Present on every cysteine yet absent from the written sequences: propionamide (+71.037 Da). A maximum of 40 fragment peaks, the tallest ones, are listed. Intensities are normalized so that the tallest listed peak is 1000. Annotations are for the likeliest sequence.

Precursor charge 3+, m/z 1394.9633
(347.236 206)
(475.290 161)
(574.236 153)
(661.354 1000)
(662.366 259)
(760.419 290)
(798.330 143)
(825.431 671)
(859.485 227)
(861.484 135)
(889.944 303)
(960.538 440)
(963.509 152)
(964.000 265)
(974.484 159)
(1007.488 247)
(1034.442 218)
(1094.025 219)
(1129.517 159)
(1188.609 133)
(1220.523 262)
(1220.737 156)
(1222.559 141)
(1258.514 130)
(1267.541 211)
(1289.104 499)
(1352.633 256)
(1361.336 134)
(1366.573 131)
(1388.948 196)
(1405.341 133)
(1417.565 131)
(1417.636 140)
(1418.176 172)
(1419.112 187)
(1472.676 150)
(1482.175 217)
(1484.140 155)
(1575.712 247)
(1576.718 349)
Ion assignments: y4 475.290, y6 661.354, y7 760.419, y16++ 825.431, y8 859.485, y17++ 889.944, y9 960.538, b9 1034.442, y21++ 1094.025, b10 1220.523, precursor-H2O+++ 1388.948, y28++ 1482.175
Best candidate: MESQQESTLWEMQSDSVSSSFEPTMSATTTVVGEQISK (strong)
Modifications: none
Elemental formula: C174H276N44O69S3
Monoisotopic mass: 4181.8603 Da
Backbone bonds with an ion: 10 of 37
Protein: Ankyrin-2 (ANK2, Q01484)
Protein positions: 2995-3032
Observed mass: 4181.868 Da

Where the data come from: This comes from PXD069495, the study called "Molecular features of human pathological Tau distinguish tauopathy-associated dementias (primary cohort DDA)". This one is from Homo sapiens. Experimental condition: material: cerebral cortex; clinical group: Alzheimer disease; extract: sarkosyl-insoluble fraction. The peptides come from proteins digested with trypsin. Spectra from timsTOF Pro.